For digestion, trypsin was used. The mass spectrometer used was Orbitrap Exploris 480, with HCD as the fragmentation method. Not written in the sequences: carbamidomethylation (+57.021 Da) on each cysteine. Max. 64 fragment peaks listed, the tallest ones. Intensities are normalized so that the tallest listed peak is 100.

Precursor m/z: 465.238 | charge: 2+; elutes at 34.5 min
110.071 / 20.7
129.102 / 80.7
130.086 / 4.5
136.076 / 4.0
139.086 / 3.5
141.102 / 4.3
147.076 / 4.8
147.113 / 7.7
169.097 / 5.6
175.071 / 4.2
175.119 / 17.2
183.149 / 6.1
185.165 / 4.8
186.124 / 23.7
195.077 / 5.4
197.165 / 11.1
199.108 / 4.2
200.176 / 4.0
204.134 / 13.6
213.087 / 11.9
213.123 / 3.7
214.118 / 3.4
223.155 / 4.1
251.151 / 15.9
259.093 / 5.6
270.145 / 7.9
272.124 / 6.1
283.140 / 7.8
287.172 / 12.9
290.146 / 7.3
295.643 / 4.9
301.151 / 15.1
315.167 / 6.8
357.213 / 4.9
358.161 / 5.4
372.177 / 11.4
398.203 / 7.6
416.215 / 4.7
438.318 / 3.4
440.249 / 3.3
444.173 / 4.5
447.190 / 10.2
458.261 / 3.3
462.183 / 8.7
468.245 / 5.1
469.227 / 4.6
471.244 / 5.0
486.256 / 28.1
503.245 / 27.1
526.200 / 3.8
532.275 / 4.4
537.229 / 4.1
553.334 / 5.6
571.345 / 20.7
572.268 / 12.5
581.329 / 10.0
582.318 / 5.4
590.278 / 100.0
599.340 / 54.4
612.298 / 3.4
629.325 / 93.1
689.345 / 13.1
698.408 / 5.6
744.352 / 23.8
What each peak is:
175.119 → y1
290.146 → y2
532.275 → y4
629.325 → y5
315.167 → y5++
744.352 → y6
186.124 → b2
301.151 → b3
398.203 → b4
612.298 → y5-NH3
169.097 → b2-NH3
283.140 → b3-H2O
358.161 → internal LED
Ranked matches: {"GKDPLEDR": 0.99}
Mods: none; Chemical formula: C38H64N12O15; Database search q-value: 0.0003; Observed mass: 928.461 Da